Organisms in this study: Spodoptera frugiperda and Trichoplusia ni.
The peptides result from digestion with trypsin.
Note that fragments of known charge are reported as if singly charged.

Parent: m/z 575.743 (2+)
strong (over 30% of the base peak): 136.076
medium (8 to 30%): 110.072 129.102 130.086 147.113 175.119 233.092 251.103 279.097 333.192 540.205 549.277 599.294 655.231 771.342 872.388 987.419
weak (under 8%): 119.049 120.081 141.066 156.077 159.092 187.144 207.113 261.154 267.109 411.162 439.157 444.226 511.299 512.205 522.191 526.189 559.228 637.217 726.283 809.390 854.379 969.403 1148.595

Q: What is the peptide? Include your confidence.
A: YDTGDHEWK
ID confidence: high
Alternative assignments: none in contention

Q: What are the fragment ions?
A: {"y_1+": 147.113, "y_2+": 333.192, "y_4+": 599.294, "y_6+": 771.342, "y_7+": 872.388, "y_8+": 987.419, "b_2+": 279.097, "y_1-H2O+": 129.102, "y_1-NH3+": 130.086, "y_3-H2O+": 444.226, "y_7-H2O+": 854.379, "y_8-H2O+": 969.403, "a_2+": 251.103, "int HE": 267.109, "int TGDH": 411.162, "int GDHE": 439.157, "imm H": 110.072, "imm Y": 136.076, "imm W": 159.092}

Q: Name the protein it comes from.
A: Ran-specific GTPase-activating protein (LOC118275133, A0A2H1WVM0, Spodoptera frugiperda), residues 60 to 68; number of other genes with the same peptide: 1.

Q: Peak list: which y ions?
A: y1, y2, y4, y6, y7 and y8.